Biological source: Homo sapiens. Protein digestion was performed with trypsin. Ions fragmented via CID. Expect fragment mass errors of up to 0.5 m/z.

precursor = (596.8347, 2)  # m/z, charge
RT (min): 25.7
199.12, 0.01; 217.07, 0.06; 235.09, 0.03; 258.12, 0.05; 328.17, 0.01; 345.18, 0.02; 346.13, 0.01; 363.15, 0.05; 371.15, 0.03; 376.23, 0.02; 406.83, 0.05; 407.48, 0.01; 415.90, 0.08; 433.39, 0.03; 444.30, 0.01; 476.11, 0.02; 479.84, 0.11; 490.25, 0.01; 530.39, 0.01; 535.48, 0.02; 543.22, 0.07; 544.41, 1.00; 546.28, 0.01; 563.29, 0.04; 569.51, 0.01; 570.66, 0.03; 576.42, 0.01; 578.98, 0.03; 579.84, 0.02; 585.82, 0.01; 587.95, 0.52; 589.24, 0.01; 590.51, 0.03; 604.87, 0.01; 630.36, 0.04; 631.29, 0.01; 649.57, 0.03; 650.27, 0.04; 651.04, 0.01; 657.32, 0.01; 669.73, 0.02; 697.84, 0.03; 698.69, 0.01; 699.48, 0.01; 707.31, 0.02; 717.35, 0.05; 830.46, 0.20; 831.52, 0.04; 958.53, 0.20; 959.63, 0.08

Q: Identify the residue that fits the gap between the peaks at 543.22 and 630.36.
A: The separation is 87.14, consistent with serine (S) at residue mass 87.03.

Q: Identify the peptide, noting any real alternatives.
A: [TMT6plex]-LTVSSLQES (confidence 0.99)

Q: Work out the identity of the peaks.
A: 235.09 [y2], 363.15 [y3], 476.11 [y4], 563.29 [y5], 650.27 [y6], 543.22 [b3], 630.36 [b4], 717.35 [b5], 830.46 [b6], 958.53 [b7], 217.07 [y2-H2O], 345.18 [y3-H2O], 587.95 [precursor-H2O++], 631.29 [b4 13C], 831.52 [b6 13C], 959.63 [b7 13C]

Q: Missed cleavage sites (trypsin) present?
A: Missed cleavages: none.

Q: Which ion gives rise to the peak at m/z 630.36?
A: The m/z 630.36 peak is b4, meaning the first 4 residues (LTVS), charge 1+.

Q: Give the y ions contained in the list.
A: y2, y3, y4, y5 and y6.